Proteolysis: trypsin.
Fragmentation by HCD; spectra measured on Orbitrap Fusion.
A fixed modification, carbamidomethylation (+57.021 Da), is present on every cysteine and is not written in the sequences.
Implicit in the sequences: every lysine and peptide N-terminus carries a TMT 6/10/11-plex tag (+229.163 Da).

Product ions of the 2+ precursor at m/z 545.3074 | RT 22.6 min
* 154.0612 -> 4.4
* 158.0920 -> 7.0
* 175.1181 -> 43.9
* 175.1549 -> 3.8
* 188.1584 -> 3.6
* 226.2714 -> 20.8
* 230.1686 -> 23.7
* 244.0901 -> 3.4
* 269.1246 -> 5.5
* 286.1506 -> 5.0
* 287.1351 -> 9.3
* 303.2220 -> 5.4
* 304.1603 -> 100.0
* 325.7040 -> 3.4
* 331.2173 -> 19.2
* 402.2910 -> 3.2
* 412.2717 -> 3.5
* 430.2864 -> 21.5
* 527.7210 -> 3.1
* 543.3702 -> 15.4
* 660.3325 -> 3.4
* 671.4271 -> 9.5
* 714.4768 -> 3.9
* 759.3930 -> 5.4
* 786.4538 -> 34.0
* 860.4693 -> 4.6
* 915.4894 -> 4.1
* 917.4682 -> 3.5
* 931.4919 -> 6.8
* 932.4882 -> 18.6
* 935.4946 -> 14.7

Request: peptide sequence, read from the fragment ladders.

The precursor sits at m/z 545.3074 with charge 2+, so the neutral mass is 1088.600 Da.

y series, C-terminal end first, starting from the mass of water plus a proton (19.018):
y1 175.1181: +156.1003 = R
y2 304.1603: +129.0422 = E
y 660.3325: +356.1722 = a gap (residues unknown)
y 759.3930: +99.0605 = V
MH+ - last y ion: 330.21 = T with the terminal +229.16

Start at 1.007 (a proton) and follow the b series from the N-terminus:
b1 331.2173: +330.2100 = T with the terminal +229.16
b2 430.2864: +99.0691 = V
b3 543.3702: +113.0838 = L/I
b4 671.4271: +128.0569 = Q
b5 786.4538: +115.0267 = D
b6 915.4894: +129.0356 = E
(MH+ - H2O) less the final b ion: 156.11 = R

The spectrum is assigned to TVLQDER, calculated mass 1088.603 Da. The steps do not tell L from I, so the letters chosen there are not shown by the ladders.

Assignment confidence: 99%
Identified fragments: 158.09 y1-NH3 | 175.12 y1 | 230.17 cleaved tag | 244.09 internal-QD | 286.15 y2-H2O | 287.14 y2-NH3 | 303.22 a1 | 304.16 y2 | 331.22 b1 | 402.29 a2 | 412.27 b2-H2O | 430.29 b2 | 543.37 b3 | 660.33 y5 | 671.43 b4 | 759.39 y6 | 786.45 b5 | 915.49 b6